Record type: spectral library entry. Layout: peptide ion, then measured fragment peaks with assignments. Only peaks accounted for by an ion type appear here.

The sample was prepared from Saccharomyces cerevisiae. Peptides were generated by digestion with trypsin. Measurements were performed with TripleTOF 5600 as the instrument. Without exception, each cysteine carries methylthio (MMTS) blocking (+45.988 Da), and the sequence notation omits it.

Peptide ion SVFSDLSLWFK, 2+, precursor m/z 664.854
120.079 40 Imm-F
159.112 43 a2
187.108 23 b2
480.261 39 y3
498.257 14 y8(2+)
518.226 18 b5-H2O
534.272 12 internal SLWF
680.373 22 y5
793.466 19 y6
908.495 25 y7
977.522 9 y8-H2O
995.519 62 y8
1142.594 100 y9
Probability correct: 90%